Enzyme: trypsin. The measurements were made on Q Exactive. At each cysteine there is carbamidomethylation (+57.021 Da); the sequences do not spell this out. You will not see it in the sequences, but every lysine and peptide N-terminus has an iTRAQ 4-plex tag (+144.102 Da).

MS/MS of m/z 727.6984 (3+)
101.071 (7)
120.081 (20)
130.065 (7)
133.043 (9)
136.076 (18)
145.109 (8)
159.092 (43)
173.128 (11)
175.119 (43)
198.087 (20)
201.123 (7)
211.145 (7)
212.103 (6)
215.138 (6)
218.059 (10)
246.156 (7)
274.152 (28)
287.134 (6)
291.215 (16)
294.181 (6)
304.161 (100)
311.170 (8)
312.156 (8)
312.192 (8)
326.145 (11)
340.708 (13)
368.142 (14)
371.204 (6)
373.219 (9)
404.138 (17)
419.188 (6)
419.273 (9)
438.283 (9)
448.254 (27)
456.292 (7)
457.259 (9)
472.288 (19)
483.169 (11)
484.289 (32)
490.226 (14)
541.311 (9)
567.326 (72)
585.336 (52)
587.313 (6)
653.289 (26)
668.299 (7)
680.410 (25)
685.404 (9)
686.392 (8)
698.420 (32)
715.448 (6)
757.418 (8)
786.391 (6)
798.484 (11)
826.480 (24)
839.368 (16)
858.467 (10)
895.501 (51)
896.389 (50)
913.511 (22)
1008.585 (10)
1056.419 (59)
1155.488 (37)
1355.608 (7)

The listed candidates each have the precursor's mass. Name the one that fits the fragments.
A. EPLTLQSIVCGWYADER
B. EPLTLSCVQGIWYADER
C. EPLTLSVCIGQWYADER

Choose A, EPLTLQSIVCGWYADER. Matched fragment ions of the b and y series: 17 for A, 11 for B and 11 for C.

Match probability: 0.99
Peak annotations: 304.161 y2, 567.326 b4-H2O, 1056.419 y8, 585.336 b4, 895.501 b7-H2O, 896.389 y7, 175.119 y1, 159.092 Imm-W, 1155.488 y9, 698.420 b5, 484.289 b3, 274.152 b1, 653.289 y5, 680.410 b5-H2O, 826.480 b6, 913.511 b7, 136.076 Imm-Y, 404.138 internal-CGW, 839.368 y6, 490.226 y4, 798.484 a6, 173.128 internal-SI-CO, 218.059 internal-CG, 1008.585 b8-H2O, 133.043 Imm-C(cam), 145.109 cleaved tag, 312.192 internal-PLT, 101.071 Imm-Q, 211.145 internal-PL, 456.292 a3, 1355.608 y11, 246.156 a1, 201.123 internal-SI, 371.204 b2, 294.181 internal-PLT-H2O, 287.134 y2-NH3, 419.188 y3, 215.138 internal-LT